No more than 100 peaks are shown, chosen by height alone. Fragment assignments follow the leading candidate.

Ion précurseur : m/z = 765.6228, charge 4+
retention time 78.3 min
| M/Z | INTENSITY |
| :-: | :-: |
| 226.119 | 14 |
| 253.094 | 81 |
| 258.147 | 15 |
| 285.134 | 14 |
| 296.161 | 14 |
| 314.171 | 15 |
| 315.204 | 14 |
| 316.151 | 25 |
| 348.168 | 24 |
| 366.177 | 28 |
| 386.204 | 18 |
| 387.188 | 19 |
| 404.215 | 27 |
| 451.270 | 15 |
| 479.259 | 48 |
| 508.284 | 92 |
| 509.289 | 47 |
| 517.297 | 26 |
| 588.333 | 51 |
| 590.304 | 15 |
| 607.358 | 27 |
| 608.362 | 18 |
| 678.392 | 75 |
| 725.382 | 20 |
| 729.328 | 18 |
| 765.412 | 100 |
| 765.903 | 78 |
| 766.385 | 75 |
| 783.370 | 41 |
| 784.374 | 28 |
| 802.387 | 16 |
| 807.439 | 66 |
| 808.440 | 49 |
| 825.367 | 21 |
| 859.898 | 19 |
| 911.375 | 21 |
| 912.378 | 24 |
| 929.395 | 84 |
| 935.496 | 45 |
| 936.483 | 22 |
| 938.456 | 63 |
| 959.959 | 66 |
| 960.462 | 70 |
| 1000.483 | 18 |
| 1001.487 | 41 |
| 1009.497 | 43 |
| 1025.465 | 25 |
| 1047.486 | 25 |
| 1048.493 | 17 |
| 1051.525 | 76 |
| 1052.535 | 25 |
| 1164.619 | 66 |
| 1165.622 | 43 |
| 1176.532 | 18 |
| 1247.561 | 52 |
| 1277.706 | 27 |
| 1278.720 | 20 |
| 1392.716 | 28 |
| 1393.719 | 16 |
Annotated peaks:
ion	m/z
y3	404.215
y4	517.297
y5	588.333
y9	1047.486
y10	1176.532
y11	1247.561
y14++	802.387
y15++	859.898
y17++	959.959
y18++	1009.497
b3	314.171
b9	929.395
y2-H2O	258.147
y3-H2O	386.204
y3-NH3	387.188
y18-H2O++	1000.483
b3-H2O	296.161
b9-H2O	911.375
b9-NH3	912.378
b10-NH3	1025.465
internal SLD	316.151
y17++ isotope	960.462
y9 isotope	1048.493
Possible sequences:
1. EAIGNNSNELVSLDLDKAESENEAIQEK (90%)
Mods: none
Bonds covered: 12 of 27
Taxon: Streptococcus mutans
Order taken from the database: E1-I3, G4-E9, S12-L13, L15-K17, S20-E23, Q26-K28

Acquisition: Sample species: Streptococcus mutans serotype C. Recorded for this sample: material: cytoplasmic membrane; medium: Terleckyj defined medium; genotype: srtA deletion. Protein digestion was performed with trypsin. For these measurements the instrument was Q Exactive HF.